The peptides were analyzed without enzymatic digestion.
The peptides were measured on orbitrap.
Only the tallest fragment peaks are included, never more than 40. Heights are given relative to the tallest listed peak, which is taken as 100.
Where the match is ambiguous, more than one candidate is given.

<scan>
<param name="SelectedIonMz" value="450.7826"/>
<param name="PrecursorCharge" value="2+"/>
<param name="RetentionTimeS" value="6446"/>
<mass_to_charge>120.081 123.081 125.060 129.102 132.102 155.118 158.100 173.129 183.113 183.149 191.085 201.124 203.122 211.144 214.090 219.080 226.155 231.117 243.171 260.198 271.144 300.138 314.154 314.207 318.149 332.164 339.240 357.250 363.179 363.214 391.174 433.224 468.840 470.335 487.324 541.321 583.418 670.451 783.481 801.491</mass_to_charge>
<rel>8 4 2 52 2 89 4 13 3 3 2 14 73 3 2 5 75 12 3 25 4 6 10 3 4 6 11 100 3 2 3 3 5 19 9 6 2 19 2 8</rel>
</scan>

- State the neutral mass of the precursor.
  899.551 Da, the result of (m/z minus 1.00728) times 2.

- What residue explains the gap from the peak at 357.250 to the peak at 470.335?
  The observed gap, 113.085, agrees with the residue mass of leucine or isoleucine (L/I), 113.084.

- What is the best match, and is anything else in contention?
  1. VMSILPKI (secure)

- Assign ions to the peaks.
  132.102	y1
260.198	y2
357.250	y3
470.335	y4
583.418	y5
670.451	y6
801.491	y7
231.117	b2
318.149	b3
243.171	y2-17
339.240	y3-18
783.481	y7-18
300.138	b3-18
203.122	a2
173.129	internal-SI-28
183.113	internal-SI-18
183.149	internal-LP-28
191.085	internal-MS-28
201.124	internal-SI
211.144	internal-LP
219.080	internal-MS
226.155	internal-PK
314.154	internal-MSI-18
314.207	internal-SIL
332.164	internal-MSI

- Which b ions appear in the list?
  b2 and b3.